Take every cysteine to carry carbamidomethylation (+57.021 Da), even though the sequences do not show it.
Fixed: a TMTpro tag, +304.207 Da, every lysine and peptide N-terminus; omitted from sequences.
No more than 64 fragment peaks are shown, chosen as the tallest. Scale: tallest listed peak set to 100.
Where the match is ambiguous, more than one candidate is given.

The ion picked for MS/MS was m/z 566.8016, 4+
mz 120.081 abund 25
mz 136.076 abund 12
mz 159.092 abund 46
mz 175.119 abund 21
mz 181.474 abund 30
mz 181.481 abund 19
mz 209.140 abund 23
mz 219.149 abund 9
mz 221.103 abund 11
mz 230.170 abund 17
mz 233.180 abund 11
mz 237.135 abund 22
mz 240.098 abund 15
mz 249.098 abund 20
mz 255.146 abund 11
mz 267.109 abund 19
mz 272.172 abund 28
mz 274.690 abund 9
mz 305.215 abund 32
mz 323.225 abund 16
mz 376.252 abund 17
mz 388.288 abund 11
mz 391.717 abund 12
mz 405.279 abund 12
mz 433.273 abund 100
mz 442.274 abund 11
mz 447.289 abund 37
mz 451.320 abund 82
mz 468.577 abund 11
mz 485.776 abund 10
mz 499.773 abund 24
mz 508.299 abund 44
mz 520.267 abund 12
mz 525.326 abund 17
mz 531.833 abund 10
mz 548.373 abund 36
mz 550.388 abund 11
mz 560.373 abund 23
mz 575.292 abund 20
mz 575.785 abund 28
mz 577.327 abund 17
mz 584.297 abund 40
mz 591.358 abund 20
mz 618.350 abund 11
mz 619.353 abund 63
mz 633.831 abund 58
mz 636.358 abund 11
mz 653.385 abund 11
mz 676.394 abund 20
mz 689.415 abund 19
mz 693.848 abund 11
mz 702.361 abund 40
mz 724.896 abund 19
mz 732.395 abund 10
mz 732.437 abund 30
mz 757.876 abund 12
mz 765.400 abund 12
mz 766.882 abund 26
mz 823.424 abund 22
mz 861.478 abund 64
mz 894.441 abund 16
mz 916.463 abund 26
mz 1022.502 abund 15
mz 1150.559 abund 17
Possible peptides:
#1 QWLEHVQQEEQPRPR (99%)
Mods: only the fixed ones
Bonds covered: 12 of 14
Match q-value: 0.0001
From protein: Intersectin-1 (Itsn1, Q9Z0R4)
Residues: 658-672
Organism: Mus musculus
Order not fixed by the main ion series: Q8-E9, P12-R13
Fragment assignments:
159.092 Imm-W
175.119 y1
209.140 internal HV-CO
237.135 internal HV
249.098 internal EH-H2O
255.146 y2-NH3
267.109 internal EH
272.172 y2
305.215 cleaved tag
391.717 y6++
405.279 a1
433.273 b1
468.577 y11+++
499.773 b5++
508.299 y4-NH3
520.267 y8++
525.326 y4
575.292 y9-H2O++
575.785 y9-NH3++
584.297 y9++
591.358 a2
619.353 b2
633.831 y10++
636.358 y5-NH3
653.385 y5
693.848 y11-NH3++
702.361 y11++
732.437 b3
757.876 y12-H2O++
765.400 y6-NH3
766.882 y12++
823.424 y13++
861.478 b4
894.441 y7-NH3
916.463 y14++
1022.502 y8-NH3
1150.559 y9-NH3

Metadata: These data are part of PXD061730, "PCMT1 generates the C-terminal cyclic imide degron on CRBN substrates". Species listed for the study: Homo sapiens and Mus musculus. Enzyme used for proteolysis: trypsin. MS/MS on Orbitrap Eclipse, fragmentation by HCD.